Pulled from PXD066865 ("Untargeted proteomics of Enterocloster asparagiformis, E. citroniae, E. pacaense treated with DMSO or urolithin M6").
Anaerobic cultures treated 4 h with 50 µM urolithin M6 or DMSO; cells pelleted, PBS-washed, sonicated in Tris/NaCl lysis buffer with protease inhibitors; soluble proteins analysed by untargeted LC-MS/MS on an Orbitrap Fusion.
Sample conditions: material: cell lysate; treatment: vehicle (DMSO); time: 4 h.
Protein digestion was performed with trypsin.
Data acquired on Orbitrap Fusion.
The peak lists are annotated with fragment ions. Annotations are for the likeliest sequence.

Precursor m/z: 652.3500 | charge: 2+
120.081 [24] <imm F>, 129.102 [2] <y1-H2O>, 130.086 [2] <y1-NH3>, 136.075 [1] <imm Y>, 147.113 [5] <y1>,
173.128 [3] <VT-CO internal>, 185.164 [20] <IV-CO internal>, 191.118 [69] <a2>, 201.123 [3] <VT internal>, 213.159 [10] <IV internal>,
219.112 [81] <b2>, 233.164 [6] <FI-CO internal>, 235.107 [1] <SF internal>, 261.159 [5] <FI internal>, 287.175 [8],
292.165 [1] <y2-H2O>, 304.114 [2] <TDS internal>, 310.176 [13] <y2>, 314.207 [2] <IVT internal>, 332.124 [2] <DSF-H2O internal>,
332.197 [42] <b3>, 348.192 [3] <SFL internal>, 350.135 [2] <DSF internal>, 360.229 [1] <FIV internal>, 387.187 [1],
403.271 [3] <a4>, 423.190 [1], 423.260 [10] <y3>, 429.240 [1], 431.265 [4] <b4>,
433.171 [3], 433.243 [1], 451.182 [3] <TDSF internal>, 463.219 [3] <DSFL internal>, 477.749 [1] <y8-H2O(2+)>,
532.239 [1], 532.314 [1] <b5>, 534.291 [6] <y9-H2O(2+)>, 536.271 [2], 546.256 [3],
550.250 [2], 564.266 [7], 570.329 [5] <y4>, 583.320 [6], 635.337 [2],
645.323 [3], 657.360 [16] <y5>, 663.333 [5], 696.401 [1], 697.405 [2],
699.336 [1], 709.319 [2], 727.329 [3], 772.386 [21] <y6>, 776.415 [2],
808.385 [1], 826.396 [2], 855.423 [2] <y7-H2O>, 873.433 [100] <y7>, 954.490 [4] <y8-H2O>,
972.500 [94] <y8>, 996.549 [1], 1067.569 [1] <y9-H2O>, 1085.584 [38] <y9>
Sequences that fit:
#1 AFIVTDSFLYK [0.99]
PTMs: none; Elemental formula: C64H94N12O17; Calculated mass: 1302.6860 Da; Cleavages seen: 9 of 10; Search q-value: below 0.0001; Observed mass: 1302.685 Da